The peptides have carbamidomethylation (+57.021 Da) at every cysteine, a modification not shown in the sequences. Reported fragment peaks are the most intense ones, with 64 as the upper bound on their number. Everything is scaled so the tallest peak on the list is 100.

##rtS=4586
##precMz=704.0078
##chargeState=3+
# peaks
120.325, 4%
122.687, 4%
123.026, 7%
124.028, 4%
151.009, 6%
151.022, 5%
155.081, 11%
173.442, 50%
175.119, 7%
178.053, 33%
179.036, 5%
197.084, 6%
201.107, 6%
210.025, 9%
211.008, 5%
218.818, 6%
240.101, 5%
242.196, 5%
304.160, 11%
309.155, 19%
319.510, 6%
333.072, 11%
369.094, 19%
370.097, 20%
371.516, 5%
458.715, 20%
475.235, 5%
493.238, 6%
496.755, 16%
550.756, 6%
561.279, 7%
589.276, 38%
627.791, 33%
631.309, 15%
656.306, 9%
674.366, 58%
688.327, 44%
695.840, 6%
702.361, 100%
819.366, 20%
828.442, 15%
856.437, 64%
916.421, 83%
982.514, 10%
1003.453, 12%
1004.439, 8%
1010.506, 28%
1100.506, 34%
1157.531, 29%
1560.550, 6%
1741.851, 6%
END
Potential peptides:
* RMETALPGPGPSPMGPTEER (secure)
Calculated mass: 2108.9983 Da
Bonds covered: 13 of 19
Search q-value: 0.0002
Taxon: Mus musculus
Observed mass: 2109.002 Da
Order not shown by the fragments: R1-A5, P16-E18
Explained peaks: 175.119: y1, 304.160: y2, 631.309: y5, 688.327: y6, 819.366: y7, 916.421: y8, 458.715: y8^2, 1003.453: y9, 1100.506: y10, 550.756: y10^2, 1157.531: y11, 627.791: y12^2, 656.306: y13^2, 589.276: b5, 702.361: b6, 856.437: b8, 1010.506: b10, 496.755: b10-H2O^2, 561.279: a5, 674.366: a6, 828.442: a8, 982.514: a10, 155.081: internal PG, 309.155: internal PGPG, 493.238: internal PGPGPS

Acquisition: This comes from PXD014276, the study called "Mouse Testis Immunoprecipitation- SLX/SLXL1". The material is from Mus musculus. Digested with trypsin. MS/MS fragmentation: HCD.